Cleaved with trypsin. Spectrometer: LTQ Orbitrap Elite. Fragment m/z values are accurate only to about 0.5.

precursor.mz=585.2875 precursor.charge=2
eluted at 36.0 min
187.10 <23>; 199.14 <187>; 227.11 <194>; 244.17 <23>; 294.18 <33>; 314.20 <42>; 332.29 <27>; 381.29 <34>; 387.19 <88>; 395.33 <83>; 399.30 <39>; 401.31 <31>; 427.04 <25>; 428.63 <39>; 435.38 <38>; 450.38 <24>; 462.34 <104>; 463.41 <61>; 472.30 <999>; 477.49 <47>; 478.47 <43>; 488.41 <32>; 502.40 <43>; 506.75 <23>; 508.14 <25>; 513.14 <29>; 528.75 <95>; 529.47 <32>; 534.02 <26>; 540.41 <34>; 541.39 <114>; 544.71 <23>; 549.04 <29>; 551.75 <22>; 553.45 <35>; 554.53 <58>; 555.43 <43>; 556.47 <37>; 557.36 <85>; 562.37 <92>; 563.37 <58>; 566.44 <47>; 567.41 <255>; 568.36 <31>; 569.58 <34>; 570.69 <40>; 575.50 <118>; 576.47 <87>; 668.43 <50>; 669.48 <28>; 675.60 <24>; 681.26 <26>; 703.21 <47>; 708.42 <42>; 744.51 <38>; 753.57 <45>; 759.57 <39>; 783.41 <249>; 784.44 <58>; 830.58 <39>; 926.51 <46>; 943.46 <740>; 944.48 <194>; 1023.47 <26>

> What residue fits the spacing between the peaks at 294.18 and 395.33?
The gap is 101.15, which matches threonine (T), residue mass 101.05.

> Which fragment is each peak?
294.18 y2 +FK, 395.33 y3 +T, 943.46 y9, 472.30 y9++, 528.75 y10++ +L, 227.11 b2 +LL, 314.20 b3 +S, 1023.47 b10, 926.51 y9-NH3, 199.14 a2, 401.31 a4, 944.48 y9 M+1

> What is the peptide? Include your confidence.
LLSDDGSSTFK
Match confidence: very strong, 99%
Next best: -

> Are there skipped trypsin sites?
Missed cleavages: none.